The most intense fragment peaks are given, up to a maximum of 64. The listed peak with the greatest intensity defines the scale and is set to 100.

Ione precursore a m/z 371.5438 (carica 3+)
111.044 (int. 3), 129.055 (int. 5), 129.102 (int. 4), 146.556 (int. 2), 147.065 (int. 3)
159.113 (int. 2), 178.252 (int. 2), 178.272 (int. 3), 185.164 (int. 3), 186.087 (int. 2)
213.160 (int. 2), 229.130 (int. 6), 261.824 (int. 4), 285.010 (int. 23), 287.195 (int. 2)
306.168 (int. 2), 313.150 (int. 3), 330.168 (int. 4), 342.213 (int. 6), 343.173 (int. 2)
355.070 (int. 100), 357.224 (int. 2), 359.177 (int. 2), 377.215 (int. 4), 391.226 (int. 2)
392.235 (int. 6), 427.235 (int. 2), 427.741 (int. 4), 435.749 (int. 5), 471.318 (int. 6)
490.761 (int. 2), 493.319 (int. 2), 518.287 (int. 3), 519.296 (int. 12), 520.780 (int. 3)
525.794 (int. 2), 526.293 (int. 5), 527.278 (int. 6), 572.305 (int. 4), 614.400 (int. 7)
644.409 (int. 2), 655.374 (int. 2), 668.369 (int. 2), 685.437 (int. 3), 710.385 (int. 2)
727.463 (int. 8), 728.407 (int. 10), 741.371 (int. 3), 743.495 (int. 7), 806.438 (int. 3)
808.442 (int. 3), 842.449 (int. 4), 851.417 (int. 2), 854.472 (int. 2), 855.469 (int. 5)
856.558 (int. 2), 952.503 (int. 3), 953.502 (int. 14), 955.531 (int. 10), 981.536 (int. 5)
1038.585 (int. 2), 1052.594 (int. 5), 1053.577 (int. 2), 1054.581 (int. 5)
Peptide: ELSPQRNLR (good)
Formula: C46H81N17O15
Explained intensity: 15%
Bonds covered: 6 of 8
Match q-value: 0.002
Measured neutral mass: 1111.610 Da
Identified fragments:
111.044 (int. 3) unassigned, 129.055 (int. 5) unassigned, 129.102 (int. 4) unassigned, 146.556 (int. 2) unassigned, 147.065 (int. 3) unassigned
159.113 (int. 2) unassigned, 178.252 (int. 2) unassigned, 178.272 (int. 3) unassigned, 185.164 (int. 3) unassigned, 186.087 (int. 2) unassigned
213.160 (int. 2) unassigned, 229.130 (int. 6) unassigned, 261.824 (int. 4) y6+++, 285.010 (int. 23) unassigned, 287.195 (int. 2) unassigned
306.168 (int. 2) unassigned, 313.150 (int. 3) unassigned, 330.168 (int. 4) b3, 342.213 (int. 6) unassigned, 343.173 (int. 2) unassigned
355.070 (int. 100) unassigned, 357.224 (int. 2) unassigned, 359.177 (int. 2) unassigned, 377.215 (int. 4) unassigned, 391.226 (int. 2) unassigned
392.235 (int. 6) y6++, 427.235 (int. 2) y7-NH3++, 427.741 (int. 4) z7++, 435.749 (int. 5) y7++, 471.318 (int. 6) unassigned
490.761 (int. 2) unassigned, 493.319 (int. 2) unassigned, 518.287 (int. 3) unassigned, 519.296 (int. 12) unassigned, 520.780 (int. 3) unassigned
525.794 (int. 2) unassigned, 526.293 (int. 5) unassigned, 527.278 (int. 6) unassigned, 572.305 (int. 4) c5, 614.400 (int. 7) unassigned
644.409 (int. 2) unassigned, 655.374 (int. 2) unassigned, 668.369 (int. 2) unassigned, 685.437 (int. 3) unassigned, 710.385 (int. 2) unassigned
727.463 (int. 8) unassigned, 728.407 (int. 10) c6, 741.371 (int. 3) unassigned, 743.495 (int. 7) unassigned, 806.438 (int. 3) unassigned
808.442 (int. 3) unassigned, 842.449 (int. 4) c7, 851.417 (int. 2) unassigned, 854.472 (int. 2) z7, 855.469 (int. 5) unassigned
856.558 (int. 2) unassigned, 952.503 (int. 3) unassigned, 953.502 (int. 14) unassigned, 955.531 (int. 10) c8, 981.536 (int. 5) unassigned
1038.585 (int. 2) unassigned, 1052.594 (int. 5) unassigned, 1053.577 (int. 2) unassigned, 1054.581 (int. 5) unassigned

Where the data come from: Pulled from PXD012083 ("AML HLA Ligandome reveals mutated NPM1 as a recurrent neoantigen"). Taxonomy: Homo sapiens. Sample conditions: clinical group: acute myeloid leukemia; extract: HLA-bound peptides (immunoprecipitation). Which protease was used? None; the peptides were measured undigested. MS2 fragmentation method: EThcD.